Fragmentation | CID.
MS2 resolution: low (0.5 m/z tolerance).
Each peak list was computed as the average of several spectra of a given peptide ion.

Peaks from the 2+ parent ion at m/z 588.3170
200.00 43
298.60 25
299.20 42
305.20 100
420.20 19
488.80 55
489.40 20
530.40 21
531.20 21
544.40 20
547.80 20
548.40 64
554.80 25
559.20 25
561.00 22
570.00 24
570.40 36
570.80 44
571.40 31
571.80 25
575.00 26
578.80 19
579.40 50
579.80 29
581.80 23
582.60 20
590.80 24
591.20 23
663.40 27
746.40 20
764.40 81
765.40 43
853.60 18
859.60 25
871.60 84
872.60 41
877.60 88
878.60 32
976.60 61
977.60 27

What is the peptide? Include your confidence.
  AQVITDKDTGK, 99%

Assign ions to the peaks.
ion	m/z
b3+	299.20
y3+	305.20
y4+	420.20
y9++	488.80
y5-H2O+	530.40
y5+	548.40
parent-H2O++	579.40
y6+	663.40
y7-H2O+	746.40
y7+	764.40
y7+ 13C	765.40
b8-H2O+	853.60
y8-H2O+	859.60
b8+	871.60
b8+ 13C	872.60
y8+	877.60
y8+ 13C	878.60
y9+	976.60
y9+ 13C	977.60

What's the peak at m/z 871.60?
m/z 871.60: b8+, the first 8 residues (AQVITDKD), charge 1+.

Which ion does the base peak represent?
The peak at m/z 305.20 belongs to y3+, i.e. the last 3 residues (TGK), charge 1+.